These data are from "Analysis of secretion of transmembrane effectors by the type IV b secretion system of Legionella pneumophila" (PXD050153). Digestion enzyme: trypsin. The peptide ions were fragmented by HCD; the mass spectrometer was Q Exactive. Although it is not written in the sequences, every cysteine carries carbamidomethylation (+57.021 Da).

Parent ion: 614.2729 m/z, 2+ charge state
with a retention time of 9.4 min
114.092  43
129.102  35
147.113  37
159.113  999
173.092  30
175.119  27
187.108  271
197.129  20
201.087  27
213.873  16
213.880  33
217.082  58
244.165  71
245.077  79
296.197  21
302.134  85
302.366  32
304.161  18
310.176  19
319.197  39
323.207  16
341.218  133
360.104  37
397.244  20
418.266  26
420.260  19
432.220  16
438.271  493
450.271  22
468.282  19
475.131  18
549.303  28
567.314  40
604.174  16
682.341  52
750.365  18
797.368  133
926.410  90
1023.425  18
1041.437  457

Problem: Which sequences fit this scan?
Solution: SVDEDDEPPPK
Match confidence: near certain, 99%

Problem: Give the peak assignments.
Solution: y1 at 147.113; y2 at 244.165; y3 at 341.218; y4 at 438.271; y5 at 567.314; y6 at 682.341; y7 at 797.368; y8 at 926.410; y9 at 1041.437; b2 at 187.108; b3 at 302.134; y1-H2O at 129.102; y3-H2O at 323.207; y4-H2O at 420.260; y5-H2O at 549.303; y9-H2O at 1023.425; a2 at 159.113; DE-CO internal at 217.082; DE internal at 245.077; DED internal at 360.104; DEDD internal at 475.131

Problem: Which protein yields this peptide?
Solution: ClpXP protease specificity-enhancing factor (sspB, A0A130R4S4), residues 102 to 112; number of other genes with the same peptide: 3.

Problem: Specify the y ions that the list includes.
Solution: y1, y2, y3, y4, y5, y6, y7, y8 and y9.

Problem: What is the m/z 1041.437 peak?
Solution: m/z 1041.437 is assigned as y9, that is, the last 9 residues (DEDDEPPPK), charge 1+.

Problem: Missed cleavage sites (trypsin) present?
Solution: None were missed.